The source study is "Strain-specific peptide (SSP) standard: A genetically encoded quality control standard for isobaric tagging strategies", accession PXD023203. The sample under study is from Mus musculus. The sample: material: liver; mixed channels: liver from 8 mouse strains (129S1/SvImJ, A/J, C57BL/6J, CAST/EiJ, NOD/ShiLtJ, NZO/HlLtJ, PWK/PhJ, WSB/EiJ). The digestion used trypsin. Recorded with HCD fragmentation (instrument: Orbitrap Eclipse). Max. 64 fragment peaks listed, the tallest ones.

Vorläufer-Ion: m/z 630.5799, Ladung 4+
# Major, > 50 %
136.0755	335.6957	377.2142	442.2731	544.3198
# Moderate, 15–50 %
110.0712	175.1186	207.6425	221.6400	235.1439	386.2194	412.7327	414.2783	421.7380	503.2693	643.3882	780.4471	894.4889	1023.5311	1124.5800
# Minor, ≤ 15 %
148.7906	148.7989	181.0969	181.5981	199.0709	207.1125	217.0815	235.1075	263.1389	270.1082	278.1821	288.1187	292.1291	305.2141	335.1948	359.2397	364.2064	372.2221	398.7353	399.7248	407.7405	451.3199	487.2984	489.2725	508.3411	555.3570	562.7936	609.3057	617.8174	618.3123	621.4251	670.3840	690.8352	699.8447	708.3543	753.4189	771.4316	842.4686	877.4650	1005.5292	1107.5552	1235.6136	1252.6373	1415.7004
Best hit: [TMTpro]-HIDTAYVYQTENHVGQAIR
Est. probability: 0.99
Also possible: none
Mods: a TMTpro tag on the N-terminus
Molecular formula: C105[13C]7H172N30[15N]2O34
Precursor mass error: +0.6 ppm
Share of listed intensity explained: 87%
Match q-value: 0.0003
Protein match: Aldo-keto reductase family 1, member C19 (Akr1c19, G3X9Y6)
Order not shown by the fragments: A17-I18
Interpreted peaks: y1 +R at 175.1186, y3 +AI at 359.2397, y4 +Q at 487.2984, y5 +G at 544.3198, y6 +V at 643.3882, y7 +H at 780.4471, y8 +N at 894.4889, y9 +E at 1023.5311, y10 +T at 1124.5800, y10++ at 562.7936, y11 +Q at 1252.6373, y12 +Y at 1415.7004, y12++ at 708.3543, b1 +[TMTpro]-H at 442.2731, b1++ at 221.6400, b2 +I at 555.3570, b2++ at 278.1821, b3 +D at 670.3840, b3++ at 335.6957, b4 +T at 771.4316, b4++ at 386.2194, b5 +A at 842.4686, b5++ at 421.7380, b6 +Y at 1005.5292, b6++ at 503.2693, y8-NH3 at 877.4650, y10-NH3 at 1107.5552, y11-NH3 at 1235.6136, y11-H2O++ at 617.8174, y11-NH3++ at 618.3123, y12-NH3++ at 699.8447, b4-H2O at 753.4189, b4-H2O++ at 377.2142, b5-H2O++ at 412.7327, a1 at 414.2783, DT-H2O internal at 199.0709, AY-CO internal at 207.1125, DT internal at 217.0815, AY internal at 235.1075, YV-CO internal at 235.1439, YV internal at 263.1389, DTA-H2O internal at 270.1082, DTA internal at 288.1187, YQ internal at 292.1291, Imm-H at 110.0712, Imm-Y at 136.0755, tag ion at 305.2141